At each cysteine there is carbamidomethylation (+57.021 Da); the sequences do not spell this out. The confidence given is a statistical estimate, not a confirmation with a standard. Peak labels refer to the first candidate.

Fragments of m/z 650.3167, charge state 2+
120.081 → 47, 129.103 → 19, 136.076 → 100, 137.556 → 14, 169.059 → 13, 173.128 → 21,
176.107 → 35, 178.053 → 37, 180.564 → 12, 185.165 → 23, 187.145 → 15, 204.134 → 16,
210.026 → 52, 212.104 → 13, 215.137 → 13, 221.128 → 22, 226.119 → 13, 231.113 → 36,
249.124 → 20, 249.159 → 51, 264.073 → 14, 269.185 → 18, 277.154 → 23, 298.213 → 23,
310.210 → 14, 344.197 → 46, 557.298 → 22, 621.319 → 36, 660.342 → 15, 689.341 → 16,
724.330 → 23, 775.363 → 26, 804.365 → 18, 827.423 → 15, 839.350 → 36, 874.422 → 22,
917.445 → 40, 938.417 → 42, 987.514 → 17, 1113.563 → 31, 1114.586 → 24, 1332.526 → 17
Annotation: 120.081: imm F; 129.103: y1-H2O; 204.134: y2; 221.128: a2; 231.113: b2-H2O; 249.124: b2; 344.197: b3-H2O; 724.330: y7; 839.350: y8; 874.422: y9-CH4SO; 938.417: y9
Peptide matches: {"FTLVDSM(ox)TGQGK": 0.90}
Mods: oxidation on M7
Intensity explained: 30%
Precursor neutral mass: 1298.619 Da
Residues whose order the peaks leave open: F1-T2, S6-Q10, G11-K12
Probable co-eluting peptide: GQPVLDCGSPIR [z=2] - 689.341: y6; 804.365: y7; 917.445: y8; 1113.563: y10

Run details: The enzyme used for digestion was trypsin. MS/MS on Q Exactive, fragmentation by HCD.